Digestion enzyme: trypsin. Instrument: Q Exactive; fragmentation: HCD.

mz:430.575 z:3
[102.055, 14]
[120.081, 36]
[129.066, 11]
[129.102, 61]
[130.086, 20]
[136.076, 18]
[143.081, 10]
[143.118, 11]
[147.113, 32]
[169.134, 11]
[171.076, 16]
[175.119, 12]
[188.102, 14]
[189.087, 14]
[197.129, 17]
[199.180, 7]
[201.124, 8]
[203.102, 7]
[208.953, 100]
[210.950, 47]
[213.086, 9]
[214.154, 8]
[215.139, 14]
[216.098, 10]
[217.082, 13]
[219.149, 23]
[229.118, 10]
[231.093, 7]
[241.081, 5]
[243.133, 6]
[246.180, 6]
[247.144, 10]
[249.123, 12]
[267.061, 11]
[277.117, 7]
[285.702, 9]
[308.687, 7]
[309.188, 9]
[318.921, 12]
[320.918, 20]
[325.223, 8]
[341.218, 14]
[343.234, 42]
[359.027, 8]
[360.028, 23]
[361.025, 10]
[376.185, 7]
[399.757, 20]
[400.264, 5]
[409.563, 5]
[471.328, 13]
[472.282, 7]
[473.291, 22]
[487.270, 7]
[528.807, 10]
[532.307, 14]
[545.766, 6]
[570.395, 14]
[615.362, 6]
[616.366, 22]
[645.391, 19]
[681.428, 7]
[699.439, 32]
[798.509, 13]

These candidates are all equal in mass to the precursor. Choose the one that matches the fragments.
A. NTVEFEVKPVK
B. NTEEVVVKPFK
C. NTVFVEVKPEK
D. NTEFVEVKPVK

Choice D, NTEFVEVKPVK.

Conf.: high, 99%
Assigned peaks:
immonium E	102.06
immonium F	120.08
y_1-H2O	129.10
y_1-NH3	130.09
y_1	147.11
a_2	188.10
b_2	216.10
y_2	246.18
y_5++	285.70
y_3-H2O	325.22
y_6-H2O++	341.22
y_3	343.23
int(EFV)	376.19
y_7++	399.76
y_4	471.33
y_8++	473.29
y_9-H2O++	528.81
y_5	570.40
y_6-H2O	681.43
y_6	699.44
y_7	798.51